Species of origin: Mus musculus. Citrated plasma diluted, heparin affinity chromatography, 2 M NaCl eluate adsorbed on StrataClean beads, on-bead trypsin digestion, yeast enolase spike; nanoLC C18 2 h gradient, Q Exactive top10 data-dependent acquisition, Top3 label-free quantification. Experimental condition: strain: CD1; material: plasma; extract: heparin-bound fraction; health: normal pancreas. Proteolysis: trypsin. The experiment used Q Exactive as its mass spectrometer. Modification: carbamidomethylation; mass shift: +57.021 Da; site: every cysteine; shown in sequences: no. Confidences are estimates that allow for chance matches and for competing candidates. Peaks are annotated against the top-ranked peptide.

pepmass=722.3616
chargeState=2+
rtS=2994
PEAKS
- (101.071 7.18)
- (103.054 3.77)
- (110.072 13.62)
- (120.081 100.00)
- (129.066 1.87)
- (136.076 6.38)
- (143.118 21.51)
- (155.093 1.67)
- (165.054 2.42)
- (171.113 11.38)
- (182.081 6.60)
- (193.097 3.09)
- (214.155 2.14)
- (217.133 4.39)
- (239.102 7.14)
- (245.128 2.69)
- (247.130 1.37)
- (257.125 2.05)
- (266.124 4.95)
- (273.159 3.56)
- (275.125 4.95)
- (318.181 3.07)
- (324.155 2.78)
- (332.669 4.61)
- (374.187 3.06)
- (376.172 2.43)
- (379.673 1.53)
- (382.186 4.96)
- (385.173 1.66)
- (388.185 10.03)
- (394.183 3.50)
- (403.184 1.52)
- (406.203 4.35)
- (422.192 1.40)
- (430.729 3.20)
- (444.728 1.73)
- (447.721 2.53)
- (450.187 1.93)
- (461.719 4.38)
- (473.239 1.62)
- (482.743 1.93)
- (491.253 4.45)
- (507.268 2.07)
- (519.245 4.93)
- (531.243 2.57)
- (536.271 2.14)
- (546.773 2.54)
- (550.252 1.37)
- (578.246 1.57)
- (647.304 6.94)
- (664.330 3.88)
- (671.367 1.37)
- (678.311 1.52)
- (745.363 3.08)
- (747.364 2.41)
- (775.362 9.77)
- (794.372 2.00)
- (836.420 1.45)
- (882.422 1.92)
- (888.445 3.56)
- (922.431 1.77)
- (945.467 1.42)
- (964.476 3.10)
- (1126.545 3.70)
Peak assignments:
imm. Q 101.071
imm. H 110.072
imm. F 120.081
imm. Y 136.076
a2 143.118
b2 171.113
y1 182.081
internal-FP-28 217.133
y2 239.102
internal-FP 245.128
internal-HH-28 247.130
internal-QQ 257.125
internal-HQ 266.124
internal-HH 275.125
b3 318.181
internal-PFH 382.186
internal-HQQ 394.183
internal-HHQ 403.184
internal-FHH 422.192
b8^2 482.743
internal-HQQI 507.268
internal-PFHH 519.245
internal-HHQQ 531.243
b9^2 546.773
internal-FHHQ 550.252
internal-PFHHQ 647.304
y6 745.363
internal-PFHHQQ 775.362
b7 836.420
y7 882.422
b8 964.476
y9 1126.545
Sequence: GLFPFHHQQIGY (0.99)
Mods: none | Elemental formula: C70H94N18O16 | Intensity explained: 74% | Protein: Histidine-rich glycoprotein (Hrg, Q9ESB3) | Position in protein: 446-457 | Species: Mus musculus | Measured neutral mass: 1442.709 Da | Cleavage: one end was not made by the enzyme